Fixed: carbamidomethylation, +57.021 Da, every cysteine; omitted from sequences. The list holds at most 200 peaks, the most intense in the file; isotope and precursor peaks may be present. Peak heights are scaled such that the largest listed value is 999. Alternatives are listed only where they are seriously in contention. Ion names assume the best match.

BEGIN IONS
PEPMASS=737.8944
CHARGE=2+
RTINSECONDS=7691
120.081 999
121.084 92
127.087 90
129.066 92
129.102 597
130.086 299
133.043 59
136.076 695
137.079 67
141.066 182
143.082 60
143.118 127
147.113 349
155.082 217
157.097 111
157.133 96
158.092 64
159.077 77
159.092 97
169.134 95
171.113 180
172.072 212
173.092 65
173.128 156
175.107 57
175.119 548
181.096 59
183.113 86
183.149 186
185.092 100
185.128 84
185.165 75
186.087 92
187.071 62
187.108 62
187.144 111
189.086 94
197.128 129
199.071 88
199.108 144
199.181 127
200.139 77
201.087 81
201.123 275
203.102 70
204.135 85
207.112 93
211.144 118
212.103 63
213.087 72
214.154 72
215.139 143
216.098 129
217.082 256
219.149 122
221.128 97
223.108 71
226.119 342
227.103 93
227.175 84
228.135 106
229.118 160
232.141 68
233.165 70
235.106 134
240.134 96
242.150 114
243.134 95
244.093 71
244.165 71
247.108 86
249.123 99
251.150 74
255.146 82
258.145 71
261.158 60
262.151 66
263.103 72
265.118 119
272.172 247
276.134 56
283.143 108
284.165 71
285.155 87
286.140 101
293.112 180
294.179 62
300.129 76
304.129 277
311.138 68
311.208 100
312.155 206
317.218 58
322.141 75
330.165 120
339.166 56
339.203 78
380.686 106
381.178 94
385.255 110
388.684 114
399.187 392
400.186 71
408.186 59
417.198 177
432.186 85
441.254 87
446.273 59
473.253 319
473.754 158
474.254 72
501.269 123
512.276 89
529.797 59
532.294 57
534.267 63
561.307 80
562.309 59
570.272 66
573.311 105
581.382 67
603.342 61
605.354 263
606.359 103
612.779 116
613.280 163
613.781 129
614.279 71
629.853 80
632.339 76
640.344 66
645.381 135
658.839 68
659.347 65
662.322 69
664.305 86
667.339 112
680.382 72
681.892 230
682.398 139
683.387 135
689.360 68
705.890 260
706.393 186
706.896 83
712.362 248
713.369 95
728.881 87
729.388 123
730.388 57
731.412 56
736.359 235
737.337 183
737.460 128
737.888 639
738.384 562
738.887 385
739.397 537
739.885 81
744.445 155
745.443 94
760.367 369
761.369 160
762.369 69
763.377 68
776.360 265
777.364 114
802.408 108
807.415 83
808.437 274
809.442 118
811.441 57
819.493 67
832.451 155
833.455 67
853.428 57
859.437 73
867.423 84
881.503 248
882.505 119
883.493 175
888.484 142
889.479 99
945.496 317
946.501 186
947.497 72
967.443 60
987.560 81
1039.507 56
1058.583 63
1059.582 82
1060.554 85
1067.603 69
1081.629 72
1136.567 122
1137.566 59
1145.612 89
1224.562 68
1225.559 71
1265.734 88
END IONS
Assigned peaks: y1 (175.119), y2 (272.172), y3 (385.255), y4 (532.294), y5 (645.381), y6 (808.437), y7 (945.496), y7++ (473.253), y8 (1058.583), y8++ (529.797), y9 (1145.612), y9++ (573.311), y10++ (629.853), y11++ (680.382), b2 (217.082), b3 (330.165), b4 (417.198), b6 (667.339), y1-NH3 (158.092), y2-NH3 (255.146), y6-CH4SO (744.445), y7-CH4SO (881.503), y7-CH4SO++ (441.254), b2-H2O (199.071), b3-H2O (312.155), b4-H2O (399.187), b5-H2O (512.276), a2 (189.086), prec-CH4SO++ (705.890), prec-H2O++ (728.881), prec++ (737.888), Y immonium (136.076), Y immonium isotope (137.079), y7++ isotope (473.754), y7++ 2nd isotope (474.254), prec-CH4SO++ isotope (706.393), prec-CH4SO++ 2nd isotope (706.896), prec-H2O++ isotope (729.388), prec++ isotope (738.384), prec++ 2nd isotope (738.887), y6-CH4SO isotope (745.443), y6 isotope (809.442), y7-CH4SO isotope (882.505), y7 isotope (946.501), y7 2nd isotope (947.497), y8 isotope (1059.582)
Possible sequences:
1) DTLSIHYLM[+15.9949]LPR (confidence 0.99)
Formula: C66H107N17O19S; Monoisotopic mass: 1473.7650 Da; Explained intensity: 32%; Source protein: Isoleucine--tRNA ligase, cytoplasmic (IARS1, P41252); Residues: 797-808; Protein's organism: Homo sapiens; Observed mass: 1473.774 Da; Order not shown by the fragments: none

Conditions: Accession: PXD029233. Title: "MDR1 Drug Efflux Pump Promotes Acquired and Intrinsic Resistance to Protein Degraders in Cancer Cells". This sample is of Homo sapiens origin. Experimental condition: strain: SUM159; material: cancer cells; resistance: MZ1-resistant; extract: total proteome. Enzymatic digestion was performed using trypsin. MS2 fragmentation method: HCD.